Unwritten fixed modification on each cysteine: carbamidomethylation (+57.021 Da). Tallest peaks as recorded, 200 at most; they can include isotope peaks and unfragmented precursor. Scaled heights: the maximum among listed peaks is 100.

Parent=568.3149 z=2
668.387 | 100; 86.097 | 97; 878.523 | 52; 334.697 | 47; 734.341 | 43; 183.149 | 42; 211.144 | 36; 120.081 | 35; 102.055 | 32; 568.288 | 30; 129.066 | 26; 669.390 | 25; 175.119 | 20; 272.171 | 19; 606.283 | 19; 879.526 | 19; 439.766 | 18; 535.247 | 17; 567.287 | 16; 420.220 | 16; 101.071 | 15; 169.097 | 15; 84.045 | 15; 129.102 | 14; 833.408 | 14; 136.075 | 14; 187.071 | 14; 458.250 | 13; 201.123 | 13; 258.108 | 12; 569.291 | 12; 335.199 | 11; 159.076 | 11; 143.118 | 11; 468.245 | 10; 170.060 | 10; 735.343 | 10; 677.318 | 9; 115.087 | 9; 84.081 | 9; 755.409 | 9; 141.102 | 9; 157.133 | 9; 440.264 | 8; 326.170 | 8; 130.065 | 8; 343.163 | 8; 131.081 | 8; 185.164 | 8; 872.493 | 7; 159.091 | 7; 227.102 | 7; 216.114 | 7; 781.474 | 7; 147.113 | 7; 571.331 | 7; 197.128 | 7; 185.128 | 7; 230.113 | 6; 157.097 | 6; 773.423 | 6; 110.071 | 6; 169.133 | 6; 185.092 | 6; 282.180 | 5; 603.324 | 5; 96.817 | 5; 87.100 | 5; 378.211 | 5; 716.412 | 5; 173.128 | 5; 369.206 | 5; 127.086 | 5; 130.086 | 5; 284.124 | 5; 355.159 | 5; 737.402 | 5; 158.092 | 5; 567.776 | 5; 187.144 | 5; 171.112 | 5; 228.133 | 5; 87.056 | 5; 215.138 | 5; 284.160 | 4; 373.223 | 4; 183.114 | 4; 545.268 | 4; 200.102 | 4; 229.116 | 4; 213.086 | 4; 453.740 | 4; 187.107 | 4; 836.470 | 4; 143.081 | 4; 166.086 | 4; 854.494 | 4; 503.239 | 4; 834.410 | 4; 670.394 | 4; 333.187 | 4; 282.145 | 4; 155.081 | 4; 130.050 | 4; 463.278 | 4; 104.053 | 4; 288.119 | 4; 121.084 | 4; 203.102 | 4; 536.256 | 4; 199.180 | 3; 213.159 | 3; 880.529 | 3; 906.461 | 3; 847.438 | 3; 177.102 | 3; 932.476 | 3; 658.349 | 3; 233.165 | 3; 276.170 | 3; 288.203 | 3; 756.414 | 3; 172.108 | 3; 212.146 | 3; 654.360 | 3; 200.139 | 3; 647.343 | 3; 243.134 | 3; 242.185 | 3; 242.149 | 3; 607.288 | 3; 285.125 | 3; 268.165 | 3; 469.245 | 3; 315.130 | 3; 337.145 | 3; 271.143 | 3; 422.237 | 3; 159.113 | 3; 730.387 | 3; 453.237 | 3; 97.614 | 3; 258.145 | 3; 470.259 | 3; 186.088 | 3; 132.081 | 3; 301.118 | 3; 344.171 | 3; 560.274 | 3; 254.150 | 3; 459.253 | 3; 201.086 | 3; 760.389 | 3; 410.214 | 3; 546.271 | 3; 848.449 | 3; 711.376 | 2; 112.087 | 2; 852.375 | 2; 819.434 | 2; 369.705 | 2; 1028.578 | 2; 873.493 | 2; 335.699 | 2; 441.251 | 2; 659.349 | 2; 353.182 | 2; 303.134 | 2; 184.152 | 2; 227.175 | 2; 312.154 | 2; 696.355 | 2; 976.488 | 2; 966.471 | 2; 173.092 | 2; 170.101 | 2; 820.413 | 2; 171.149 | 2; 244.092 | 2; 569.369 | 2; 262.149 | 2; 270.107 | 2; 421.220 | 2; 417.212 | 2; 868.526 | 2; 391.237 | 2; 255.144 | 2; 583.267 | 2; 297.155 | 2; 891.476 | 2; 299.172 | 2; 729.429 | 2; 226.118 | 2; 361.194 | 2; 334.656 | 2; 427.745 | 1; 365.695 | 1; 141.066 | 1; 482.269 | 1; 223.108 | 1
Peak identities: 175.119 y1 | 272.171 y2 | 458.250 y3 | 571.331 y4 | 668.387 y5 | 334.697 y5^2 | 781.474 y6 | 391.237 y6^2 | 878.523 y7 | 439.766 y7^2 | 129.066 b2 | 258.108 b3 | 355.159 b4 | 468.245 b5 | 158.092 y1-17 | 255.144 y2-17 | 101.071 a2 | 230.113 a3 | 284.124 internal-GEP | 84.045 Imm-E-18 | 86.097 Imm-L/I | 102.055 Imm-E | 112.087 Imm-R-17 | 159.091 Imm-W | 87.100 Imm-L/I iso1 | 335.199 y5^2 iso1 | 335.699 y5^2 iso2 | 440.264 y7^2 iso1 | 459.253 y3 iso1 | 469.245 b5 iso1 | 669.390 y5 iso1 | 670.394 y5 iso2 | 879.526 y7 iso1 | 880.529 y7 iso2
Rank 1: AGEPLPLWPR
ID confidence: 0.99
Other candidates: none
Modified residues: none
Calculated monoisotopic mass: 1134.6186 Da
Error: -2.9 ppm
Cleavages seen: 8 of 9
Measured neutral mass: 1134.615 Da

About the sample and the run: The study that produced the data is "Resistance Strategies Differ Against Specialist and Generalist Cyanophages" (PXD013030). The sample: organism: Synechococcus; treatment: cyanophage infection. Digestion enzyme: trypsin. Instrument = Q Exactive; fragmentation = HCD.